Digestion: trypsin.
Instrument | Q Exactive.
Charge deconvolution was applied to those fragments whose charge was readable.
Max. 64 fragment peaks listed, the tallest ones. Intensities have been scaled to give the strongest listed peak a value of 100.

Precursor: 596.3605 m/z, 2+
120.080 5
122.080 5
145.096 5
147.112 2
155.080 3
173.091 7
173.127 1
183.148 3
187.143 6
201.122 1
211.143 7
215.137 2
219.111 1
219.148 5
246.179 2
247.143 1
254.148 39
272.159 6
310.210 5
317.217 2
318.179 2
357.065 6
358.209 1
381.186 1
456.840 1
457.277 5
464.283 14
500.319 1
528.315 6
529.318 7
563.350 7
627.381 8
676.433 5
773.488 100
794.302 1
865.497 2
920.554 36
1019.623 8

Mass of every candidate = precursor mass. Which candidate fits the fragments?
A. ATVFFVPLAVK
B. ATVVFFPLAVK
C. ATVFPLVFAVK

C
Count of matched b and y ions: 8 for A, 7 for B and 11 for C.

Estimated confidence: very high
Fragment matches: 773.488 y7, 254.148 b3-H2O, 920.554 y8, 464.283 y4, 627.381 int PLVFAV, 1019.623 y9, 211.143 int PL, 563.350 y5, 173.091 b2, 528.315 int PLVFA, 272.159 b3, 120.080 imm(F), 457.277 int VFPL, 676.433 y6, 310.210 int PLV, 145.096 a2, 219.148 int VF-CO, 155.080 b2-H2O, 183.148 int PL-CO, 318.179 int VFA, 317.217 y3, 147.112 y1, 246.179 y2, 247.143 int VF, 201.122 int TV, 173.127 int TV-CO, 358.209 int FPL, 219.111 int FA